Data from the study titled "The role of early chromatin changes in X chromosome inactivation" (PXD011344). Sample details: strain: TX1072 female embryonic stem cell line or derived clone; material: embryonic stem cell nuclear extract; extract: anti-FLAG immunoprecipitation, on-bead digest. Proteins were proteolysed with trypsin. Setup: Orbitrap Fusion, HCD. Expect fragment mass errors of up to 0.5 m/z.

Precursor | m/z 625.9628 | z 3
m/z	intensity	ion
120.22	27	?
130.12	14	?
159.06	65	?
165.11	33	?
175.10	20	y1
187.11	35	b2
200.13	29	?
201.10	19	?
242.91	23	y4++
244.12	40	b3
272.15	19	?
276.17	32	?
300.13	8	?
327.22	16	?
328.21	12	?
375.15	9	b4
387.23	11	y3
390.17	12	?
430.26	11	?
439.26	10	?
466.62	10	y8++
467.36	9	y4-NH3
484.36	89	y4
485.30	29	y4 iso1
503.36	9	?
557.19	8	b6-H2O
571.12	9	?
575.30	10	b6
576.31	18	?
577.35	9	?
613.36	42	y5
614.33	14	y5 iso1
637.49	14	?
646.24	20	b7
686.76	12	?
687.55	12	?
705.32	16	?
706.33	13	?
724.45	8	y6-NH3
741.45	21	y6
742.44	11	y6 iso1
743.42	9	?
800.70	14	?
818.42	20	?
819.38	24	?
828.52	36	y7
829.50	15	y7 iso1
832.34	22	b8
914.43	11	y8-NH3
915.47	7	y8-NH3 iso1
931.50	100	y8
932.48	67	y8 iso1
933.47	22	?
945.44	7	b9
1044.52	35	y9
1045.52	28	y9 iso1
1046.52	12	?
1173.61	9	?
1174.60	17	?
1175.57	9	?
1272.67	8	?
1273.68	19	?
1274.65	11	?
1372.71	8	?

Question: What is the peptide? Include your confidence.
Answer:
* DAGMAEAWLCSQEPLVR	near certain

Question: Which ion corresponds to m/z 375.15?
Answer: Peak at m/z 375.15, assigned b4: the first 4 residues (DAGM), charge 1+.